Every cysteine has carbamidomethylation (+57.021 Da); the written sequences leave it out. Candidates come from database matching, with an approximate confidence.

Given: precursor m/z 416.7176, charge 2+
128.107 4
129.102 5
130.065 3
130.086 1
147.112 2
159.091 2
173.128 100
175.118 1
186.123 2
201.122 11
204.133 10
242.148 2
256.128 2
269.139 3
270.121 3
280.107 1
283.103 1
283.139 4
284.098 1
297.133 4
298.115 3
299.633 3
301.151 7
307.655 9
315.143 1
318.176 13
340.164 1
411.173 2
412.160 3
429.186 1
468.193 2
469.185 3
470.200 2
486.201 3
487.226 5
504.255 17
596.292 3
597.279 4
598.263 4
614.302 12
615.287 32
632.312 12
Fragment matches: y1-H2O at 129.102 | y1-NH3 at 130.086 | y1 at 147.112 | Imm-W at 159.091 | a2 at 173.128 | y2-H2O at 186.123 | b2 at 201.122 | y2 at 204.133 | int. LQ at 242.148 | y3-NH3 at 301.151 | int. QW at 315.143 | y3 at 318.176 | int. QWN at 429.186 | y4-NH3 at 487.226 | y4 at 504.255 | y5-NH3 at 615.287 | y5 at 632.312
Suggested sequence: SLQWNGK
Match confidence: secure
Mods: none | Theoretical neutral mass: 831.4239 Da | Error: -3.9 ppm | Share of listed intensity explained: 73% | Bonds covered: 5 of 6 | Measured neutral mass: 831.421 Da | Order not shown by the fragments: S1-L2

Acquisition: Organism(s): Homo sapiens. The method of fragmentation was HCD.